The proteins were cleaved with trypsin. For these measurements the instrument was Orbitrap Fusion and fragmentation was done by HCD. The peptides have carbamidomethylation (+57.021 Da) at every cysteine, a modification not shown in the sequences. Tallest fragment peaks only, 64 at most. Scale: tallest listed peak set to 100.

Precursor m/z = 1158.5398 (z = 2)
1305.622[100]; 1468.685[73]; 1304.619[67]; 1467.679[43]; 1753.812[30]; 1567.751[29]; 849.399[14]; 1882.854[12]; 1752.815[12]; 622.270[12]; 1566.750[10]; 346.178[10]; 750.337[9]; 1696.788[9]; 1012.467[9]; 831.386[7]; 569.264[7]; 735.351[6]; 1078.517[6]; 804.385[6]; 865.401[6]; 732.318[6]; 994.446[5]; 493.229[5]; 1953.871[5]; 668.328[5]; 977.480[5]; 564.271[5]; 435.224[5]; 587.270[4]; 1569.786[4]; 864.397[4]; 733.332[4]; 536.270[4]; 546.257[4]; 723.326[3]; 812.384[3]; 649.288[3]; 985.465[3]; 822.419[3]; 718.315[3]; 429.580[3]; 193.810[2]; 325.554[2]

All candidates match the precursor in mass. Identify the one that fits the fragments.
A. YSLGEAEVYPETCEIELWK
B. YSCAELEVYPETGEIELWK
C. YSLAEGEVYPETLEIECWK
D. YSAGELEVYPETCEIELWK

Answer: C

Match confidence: near certain, 99%
Labelled peaks:
b3-H2O	346.18
b4	435.22
y3	493.23
a5	536.27
b5-H2O	546.26
b5	564.27
y4	622.27
y5-NH3	718.32
b7-H2O	732.32
y5	735.35
b7	750.34
b8-H2O	831.39
b8	849.40
y6	864.40
y7	977.48
b9-H2O	994.45
b9	1012.47
y8	1078.52
y10	1304.62
y10 M+1	1305.62
y11	1467.68
y11 M+1	1468.69
y12	1566.75
y14	1752.82